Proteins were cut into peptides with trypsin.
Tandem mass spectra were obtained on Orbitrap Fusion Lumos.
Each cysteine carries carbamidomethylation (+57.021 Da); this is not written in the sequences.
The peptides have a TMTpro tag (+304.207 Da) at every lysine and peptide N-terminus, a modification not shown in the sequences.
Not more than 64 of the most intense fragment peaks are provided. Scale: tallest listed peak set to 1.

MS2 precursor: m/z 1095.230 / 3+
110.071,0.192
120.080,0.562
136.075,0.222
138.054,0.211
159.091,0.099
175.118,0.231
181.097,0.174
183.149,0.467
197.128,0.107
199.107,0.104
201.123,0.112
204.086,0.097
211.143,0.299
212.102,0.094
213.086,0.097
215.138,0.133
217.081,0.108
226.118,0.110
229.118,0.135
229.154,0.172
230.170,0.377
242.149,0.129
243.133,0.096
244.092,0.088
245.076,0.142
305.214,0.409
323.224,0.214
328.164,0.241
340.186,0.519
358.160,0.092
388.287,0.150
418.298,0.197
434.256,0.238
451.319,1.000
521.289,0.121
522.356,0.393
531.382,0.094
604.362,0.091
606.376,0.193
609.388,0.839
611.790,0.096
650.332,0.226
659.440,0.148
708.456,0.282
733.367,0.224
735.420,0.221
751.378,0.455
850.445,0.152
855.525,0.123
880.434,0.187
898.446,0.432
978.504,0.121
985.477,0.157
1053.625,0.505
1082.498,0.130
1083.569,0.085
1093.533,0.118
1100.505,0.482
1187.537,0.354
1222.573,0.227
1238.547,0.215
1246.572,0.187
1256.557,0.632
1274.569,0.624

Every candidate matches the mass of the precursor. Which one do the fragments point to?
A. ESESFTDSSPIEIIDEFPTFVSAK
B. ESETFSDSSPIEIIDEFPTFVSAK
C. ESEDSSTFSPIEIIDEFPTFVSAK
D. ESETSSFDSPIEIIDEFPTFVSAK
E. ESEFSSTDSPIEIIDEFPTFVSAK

Answer: B
Matched b and y ions stand at 13 for A, 15 for B, 11 for C, 12 for D and 11 for E.

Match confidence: very strong, 99%
Fragment assignments: y1 +K = 451.319, y2 +A = 522.356, y3 +S = 609.388, y4 +V = 708.456, y5 +F = 855.525, y7 +PT = 1053.625, b1 +E = 434.256, b2 +S = 521.289, b3 +E = 650.332, b4 +T = 751.378, b5 +F = 898.446, b6 +S = 985.477, b7 +D = 1100.505, b8 +S = 1187.537, b9 +S = 1274.569, b4-18 = 733.367, b5-18 = 880.434, b7-18 = 1082.498, b9-18 = 1256.557, a9 = 1246.572, internal PT-18 = 181.097, internal PI-28 = 183.149, internal PT = 199.107, internal ID-28 = 201.123, internal PI = 211.143, internal IE-28 = 215.138, internal SE = 217.081, internal ID = 229.118, internal IE = 243.133, internal DE = 245.076, internal PIE = 340.186, internal IDE = 358.160, imm. F = 120.080, tag ion = 305.214